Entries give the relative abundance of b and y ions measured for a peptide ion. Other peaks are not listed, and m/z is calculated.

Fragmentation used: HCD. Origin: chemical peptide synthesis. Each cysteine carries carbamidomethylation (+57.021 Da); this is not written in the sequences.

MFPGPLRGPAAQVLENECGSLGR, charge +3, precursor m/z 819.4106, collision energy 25
(175.119 1) y(1)
(232.140 9) y(2)
(279.116 24) b(2)
(345.224 4) y(3)
(433.190 3) b(4)
(446.701 3) y(8)²⁺
(489.278 9) y(5)
(511.222 3) y(9)²⁺
(567.764 6) y(10)²⁺
(612.321 9) b(12)²⁺
(617.298 1) y(11)²⁺
(649.309 13) y(6)
(661.856 23) b(13)²⁺
(681.328 1) y(12)²⁺
(718.398 9) b(14)²⁺
(778.351 11) y(7)
(782.919 4) b(15)²⁺
(799.428 3) b(7)
(829.402 1) y(16)²⁺
(839.940 3) b(16)²⁺
(892.394 27) y(8)
(904.462 4) b(17)²⁺
(1012.521 9) y(19)²⁺
(1021.437 29) y(9)
(1041.031 13) y(20)²⁺
(1089.558 100) y(21)²⁺
(1095.577 4) b(11)
(1113.046 1) b(21)²⁺
(1134.521 24) y(10)
(1223.635 3) b(12)
(1233.589 6) y(11)
(1322.704 4) b(13)

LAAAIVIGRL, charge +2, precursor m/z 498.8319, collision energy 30
(185.128 57) b(2)
(256.166 51) b(3)
(288.203 1) y(2)
(327.203 45) b(4)
(335.734 3) y(6)²⁺
(345.224 25) y(3)
(440.287 9) b(5)
(458.309 44) y(4)
(539.355 6) b(6)
(557.377 100) y(5)
(670.461 55) y(6)
(741.498 38) y(7)
(812.535 65) y(8)
(883.572 19) y(9)

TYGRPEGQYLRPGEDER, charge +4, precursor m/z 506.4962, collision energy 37
(175.119 21) y(1)
(265.118 3) b(2)
(304.162 100) y(2)
(351.656 4) y(6)²⁺
(419.188 3) y(3)
(429.707 1) y(7)²⁺
(441.226 1) b(11)³⁺
(486.249 3) y(8)²⁺
(515.915 4) y(13)³⁺
(567.781 6) y(9)²⁺
(567.948 2) y(14)³⁺
(586.955 56) y(15)³⁺
(605.253 3) y(5)
(641.310 30) y(16)³⁺
(660.321 11) y(11)²⁺
(661.336 3) b(11)²⁺
(702.305 21) y(6)
(724.842 4) y(12)²⁺
(738.373 2) b(13)²⁺
(773.368 23) y(13)²⁺
(802.894 1) b(14)²⁺
(860.408 1) b(15)²⁺

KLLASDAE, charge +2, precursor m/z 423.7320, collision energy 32
(148.060 100) y(1)
(219.098 21) y(2)
(242.186 4) b(2)
(355.270 15) b(3)
(426.307 19) b(4)
(513.340 4) b(5)
(628.366 53) b(6)
(699.404 12) b(7)

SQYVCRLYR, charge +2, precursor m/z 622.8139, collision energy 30
(175.119 82) y(1)
(216.098 100) b(2)
(338.182 11) y(2)
(379.161 37) b(3)
(384.203 3) y(5)²⁺
(397.684 2) b(6)²⁺
(433.737 3) y(6)²⁺
(451.266 15) y(3)
(478.230 6) b(4)
(515.269 15) y(7)²⁺
(579.298 8) y(8)²⁺
(767.398 5) y(5)
(794.361 11) b(6)
(866.466 3) y(6)
(907.445 12) b(7)
(1029.530 8) y(7)
(1070.509 44) b(8)

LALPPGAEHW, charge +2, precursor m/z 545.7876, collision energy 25
(185.128 30) b(2)
(205.097 4) y(1)
(298.213 16) b(3)
(348.659 4) y(6)²⁺
(395.265 2) b(4)
(397.185 100) y(7)²⁺
(453.727 19) y(8)²⁺
(599.257 2) y(5)
(696.310 22) y(6)
(793.363 93) y(7)
(906.447 7) y(8)
(977.484 3) y(9)

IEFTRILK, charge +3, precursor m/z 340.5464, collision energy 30
(147.113 92) y(1)
(243.134 15) b(2)
(260.197 17) y(2)
(389.253 60) y(6)²⁺
(453.774 41) y(7)²⁺
(529.382 20) y(4)
(630.430 100) y(5)
(647.351 27) b(5)
(760.435 29) b(6)
(777.498 18) y(6)

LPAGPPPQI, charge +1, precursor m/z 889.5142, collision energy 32
(211.144 4) b(2)
(260.160 3) y(2)
(339.203 9) b(4)
(357.213 19) y(3)
(436.255 19) b(5)
(454.266 100) y(4)
(533.308 10) b(6)
(551.319 84) y(5)
(608.340 19) y(6)
(679.377 2) y(7)
(758.420 9) b(8)
(776.430 19) y(8)

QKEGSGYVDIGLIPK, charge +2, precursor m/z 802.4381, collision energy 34
(147.113 12) y(1)
(244.166 100) y(2)
(257.161 3) b(2)
(357.250 7) y(3)
(386.203 7) b(3)
(527.355 5) y(5)
(530.257 1) b(5)
(567.775 1) b(11)²⁺
(640.439 6) y(6)
(738.409 2) y(14)²⁺
(755.466 3) y(7)
(854.535 2) y(8)
(964.437 2) b(9)
(1074.619 3) y(10)
(1134.543 2) b(11)
(1161.651 2) y(11)
(1218.673 5) y(12)
(1247.627 3) b(12)
(1347.715 6) y(13)
(1360.711 2) b(13)

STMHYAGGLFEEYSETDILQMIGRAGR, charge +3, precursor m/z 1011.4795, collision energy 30
(175.119 7) y(1)
(189.087 2) b(2)
(232.140 1) y(2)
(303.178 2) y(3)
(457.186 48) b(4)
(557.829 21) y(10)²⁺
(620.250 37) b(5)
(665.867 4) y(12)²⁺
(691.287 19) b(6)
(748.308 5) b(7)
(773.904 4) y(14)²⁺
(805.330 2) b(8)
(855.436 11) y(15)²⁺
(918.414 7) b(9)
(919.957 13) y(16)²⁺
(984.478 13) y(17)²⁺
(1058.012 19) y(18)²⁺
(1143.065 18) y(20)²⁺
(1171.576 69) y(21)²⁺
(1207.094 100) y(22)²⁺
(1288.626 79) y(23)²⁺
(1357.156 11) y(24)²⁺

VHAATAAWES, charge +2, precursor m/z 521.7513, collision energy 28
(106.050 10) y(1)
(235.092 17) y(2)
(237.135 8) b(2)
(308.172 4) b(3)
(311.669 2) b(7)²⁺
(379.209 5) b(4)
(404.709 19) b(8)²⁺
(421.172 7) y(3)
(469.230 6) b(9)²⁺
(480.257 4) b(5)
(551.294 19) b(6)
(622.331 100) b(7)
(808.410 54) b(8)
(937.453 4) b(9)

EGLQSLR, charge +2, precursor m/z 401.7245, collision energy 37
(175.119 78) y(1)
(187.071 15) b(2)
(288.203 22) y(2)
(375.235 100) y(3)
(503.294 72) y(4)
(616.378 12) y(5)
(673.399 14) y(6)